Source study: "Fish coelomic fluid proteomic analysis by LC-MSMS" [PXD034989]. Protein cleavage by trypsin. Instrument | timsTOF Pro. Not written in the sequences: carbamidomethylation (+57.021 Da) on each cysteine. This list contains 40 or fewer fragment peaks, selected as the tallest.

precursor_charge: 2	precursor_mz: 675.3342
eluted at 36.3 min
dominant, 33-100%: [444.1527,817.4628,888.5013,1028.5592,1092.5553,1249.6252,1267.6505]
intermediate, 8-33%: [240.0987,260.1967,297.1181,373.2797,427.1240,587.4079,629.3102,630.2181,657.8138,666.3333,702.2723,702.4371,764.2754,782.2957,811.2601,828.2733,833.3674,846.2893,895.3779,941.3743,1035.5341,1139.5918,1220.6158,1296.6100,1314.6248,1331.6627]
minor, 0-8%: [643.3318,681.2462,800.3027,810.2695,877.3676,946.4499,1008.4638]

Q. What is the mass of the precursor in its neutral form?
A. 1348.654 Da; that is (m/z − 1.00728) times 2.

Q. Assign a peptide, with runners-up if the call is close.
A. EQGM[Oxidation]ADDTIIIK
Probability correct: 99%

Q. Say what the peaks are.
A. 240.0987 -> b2-H2O | 260.1967 -> y2 | 297.1181 -> b3-H2O | 373.2797 -> y3 | 444.1527 -> b4-H2O | 587.4079 -> y5 | 630.2181 -> b6-H2O | 643.3318 -> precursor-CH4SO++ | 666.3333 -> precursor-H2O++ | 702.4371 -> y6 | 800.3027 -> b8-CH4SO | 817.4628 -> y7 | 846.2893 -> b8-H2O | 888.5013 -> y8 | 1028.5592 -> y10-CH4SO | 1035.5341 -> y9 | 1092.5553 -> y10 | 1220.6158 -> y11

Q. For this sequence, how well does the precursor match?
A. Against the calculated m/z of 675.3345, the error is -0.4 ppm.

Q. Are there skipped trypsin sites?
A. The peptide contains none.

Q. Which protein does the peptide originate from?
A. Protein AMBP (LOC100136563, A0A1S3LTN7, Salmo salar), residues 170 to 181 (other genes whose proteins hold it: 2).